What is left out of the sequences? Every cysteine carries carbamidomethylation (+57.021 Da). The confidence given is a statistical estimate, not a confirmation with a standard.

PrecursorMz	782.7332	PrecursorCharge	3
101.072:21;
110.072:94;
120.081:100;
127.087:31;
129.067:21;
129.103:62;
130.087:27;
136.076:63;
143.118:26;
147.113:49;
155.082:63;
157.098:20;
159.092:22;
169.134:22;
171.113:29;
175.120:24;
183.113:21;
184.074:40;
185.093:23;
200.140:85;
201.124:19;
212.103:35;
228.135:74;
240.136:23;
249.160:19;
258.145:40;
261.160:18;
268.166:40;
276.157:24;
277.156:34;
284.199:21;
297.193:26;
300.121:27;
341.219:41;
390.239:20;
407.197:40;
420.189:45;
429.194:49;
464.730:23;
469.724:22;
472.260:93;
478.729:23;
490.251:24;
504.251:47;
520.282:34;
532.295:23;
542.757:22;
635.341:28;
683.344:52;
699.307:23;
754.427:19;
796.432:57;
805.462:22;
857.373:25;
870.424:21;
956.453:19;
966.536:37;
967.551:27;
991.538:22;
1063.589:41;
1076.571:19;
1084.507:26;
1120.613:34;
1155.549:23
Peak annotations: int(AG-CO) at 101.072, immonium H at 110.072, int(GP-CO) at 127.087, int(AG) at 129.067, y1-H2O at 129.103, y1-NH3 at 130.087, immonium Y at 136.076, int(VA-CO) at 143.118, y1 at 147.113, int(GP) at 155.082, a2 at 157.098, int(VA) at 171.113, int(TV-H2O) at 183.113, b2 at 185.093, int(TV) at 201.124, int(GPG) at 212.103, int(VAG) at 228.135, int(LY-CO) at 249.160, y2-H2O at 258.145, int(PGL) at 268.166, y2 at 276.157, int(LY) at 277.156, int(GLL) at 284.199, b3 at 300.121, int(LLY) at 390.239, y3 at 407.197, b8-H2O++ at 420.189, b8++ at 429.194, b9-H2O++ at 469.724, b9++ at 478.729, y4 at 520.282, y9++ at 532.295, b11++ at 542.757, y5 at 683.344, b6 at 699.307, y6 at 796.432, b8 at 857.373, b9 at 956.453, y8 at 966.536, y9 at 1063.589, b11 at 1084.507, y10 at 1120.613, b12 at 1155.549
Ranked matches:
* PSDYVHGTVAGAAGPGLLYLMEK: 99%
Modifications: none
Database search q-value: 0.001
Protein: NADH-ubiquinone oxidoreductase 20.9 kDa subunit (nuo20.9, Q02854)
Location: 37-59
Species: Neurospora crassa
Measured neutral mass: 2345.178 Da
Order taken from the database: P1-S2, Y4-H6, G7-T8, A10-G11, G16-L17

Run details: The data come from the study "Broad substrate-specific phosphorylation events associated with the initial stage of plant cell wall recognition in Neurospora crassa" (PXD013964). The analysed material came from Neurospora crassa. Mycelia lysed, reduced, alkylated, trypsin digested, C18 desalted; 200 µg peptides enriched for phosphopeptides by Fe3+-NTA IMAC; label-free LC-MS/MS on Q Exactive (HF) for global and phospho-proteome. Conditions of this sample: strain: FGSC 2489; genotype: wild type; medium: Vogel's salts, pre-grown on 2% sucrose; treatment: cellobiose; dose: 0.5%; time: 2 minute. Enzyme: trypsin.